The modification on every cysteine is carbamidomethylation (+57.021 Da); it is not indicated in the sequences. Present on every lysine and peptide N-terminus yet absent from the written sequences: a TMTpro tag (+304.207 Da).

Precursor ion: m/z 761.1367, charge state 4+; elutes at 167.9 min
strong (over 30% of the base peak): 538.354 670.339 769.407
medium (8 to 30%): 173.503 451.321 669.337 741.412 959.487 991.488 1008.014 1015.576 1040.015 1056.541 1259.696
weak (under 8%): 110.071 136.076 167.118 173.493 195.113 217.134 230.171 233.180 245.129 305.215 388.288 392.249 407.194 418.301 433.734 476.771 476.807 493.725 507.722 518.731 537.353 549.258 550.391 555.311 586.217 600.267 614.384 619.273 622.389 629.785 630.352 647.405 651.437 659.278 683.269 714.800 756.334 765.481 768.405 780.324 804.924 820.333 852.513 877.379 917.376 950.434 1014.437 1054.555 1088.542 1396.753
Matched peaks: 451.321 y_1, 538.354 y_2, 651.437 y_3, 765.481 y_4, 852.513 y_5, 1015.576 y_6, 1259.696 y_8, 630.352 y_8++, 1396.753 y_9, 804.924 y_11++, 991.488 y_14++, 1040.015 y_15++, 1088.542 y_16++, 392.249 b_1, 555.311 b_2, 670.339 b_3, 769.407 b_4, 959.487 y_14-CH4SO++, 1008.014 y_15-CH4SO++, 1056.541 y_16-CH4SO++, 741.412 a_4, 167.118 internal-PP-CO, 195.113 internal-PP, 217.134 internal-PF-CO, 245.129 internal-PF, 586.217 internal-PM[+15.9949]EPD, 683.269 internal-PPM[+15.9949]EPD, 110.071 imm H, 136.076 imm Y, 305.215 tag ion
Proposed peptides:
1. SYDVPPPPM[+15.9949]EPDHPFYSNISK [near certain, 99%]
Modified residues: oxidation on M9
Monoisotopic mass: 3040.5138 Da
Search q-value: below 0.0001
Source protein: Phosphoglycerate mutase 1 (Pgam1, Q9DBJ1)
Species: Mus musculus
Measured neutral mass: 3040.518 Da
Order taken from the database: P8-E10, P11-D12, P14-F15

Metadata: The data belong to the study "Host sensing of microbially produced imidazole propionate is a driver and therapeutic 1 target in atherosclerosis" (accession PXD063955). The sample was prepared from Mus musculus. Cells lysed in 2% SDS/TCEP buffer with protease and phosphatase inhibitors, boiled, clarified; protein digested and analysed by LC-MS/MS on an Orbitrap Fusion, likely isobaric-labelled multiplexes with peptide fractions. The protease here was trypsin. Instrument = Orbitrap Fusion; fragmentation = HCD.